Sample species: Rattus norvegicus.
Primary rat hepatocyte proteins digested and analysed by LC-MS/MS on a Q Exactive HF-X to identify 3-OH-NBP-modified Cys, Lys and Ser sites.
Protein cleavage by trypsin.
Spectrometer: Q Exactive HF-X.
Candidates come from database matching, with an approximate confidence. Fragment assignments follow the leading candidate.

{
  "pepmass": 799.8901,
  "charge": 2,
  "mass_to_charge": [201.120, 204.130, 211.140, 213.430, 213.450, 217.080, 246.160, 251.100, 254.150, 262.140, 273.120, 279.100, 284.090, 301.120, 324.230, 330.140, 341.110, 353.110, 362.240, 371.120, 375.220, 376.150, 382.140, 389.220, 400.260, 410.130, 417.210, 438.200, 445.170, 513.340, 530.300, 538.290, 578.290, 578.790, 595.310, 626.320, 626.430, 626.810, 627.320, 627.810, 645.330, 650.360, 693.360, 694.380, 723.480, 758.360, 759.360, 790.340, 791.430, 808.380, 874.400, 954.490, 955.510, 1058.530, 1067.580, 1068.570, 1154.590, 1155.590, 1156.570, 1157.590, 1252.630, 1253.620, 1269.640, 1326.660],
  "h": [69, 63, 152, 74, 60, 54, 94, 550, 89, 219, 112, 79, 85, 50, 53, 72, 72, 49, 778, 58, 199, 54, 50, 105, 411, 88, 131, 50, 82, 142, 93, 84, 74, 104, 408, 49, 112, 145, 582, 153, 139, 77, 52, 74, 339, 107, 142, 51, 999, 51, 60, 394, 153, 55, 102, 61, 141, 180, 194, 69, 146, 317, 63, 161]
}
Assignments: 254.15 is internal-PVG | 262.14 is y2 | 273.12 is b3 | 330.14 is b4 | 375.22 is y3 | 445.17 is b5 | 530.30 is internal-PVGYL | 538.29 is y4 | 578.29 is y5-NH3 | 595.31 is y5 | 626.32 is y11-H2O++ | 626.81 is y11-NH3++ | 645.33 is internal-PVGYLD | 694.38 is y6 | 790.34 is b8-H2O | 791.43 is y7 | 954.49 is y8 | 1067.58 is y9 | 1269.64 is y11 | 1326.66 is y12
Best match: SGQGDSLYPVGYLDK, 99%
Mods: none
Elemental formula: C71H107N17O25
Monoisotopic mass: 1597.7624 Da
Precursor error: +2.0 ppm
Intensity explained: 36%
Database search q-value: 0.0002
Protein match: ER membrane protein complex subunit 4 (Emc4, A6HP48)
Position in protein: 36-50
Taxon: Rattus norvegicus
Precursor neutral mass: 1597.766 Da
Residues the ladder does not order: S1-Q3, D14-K15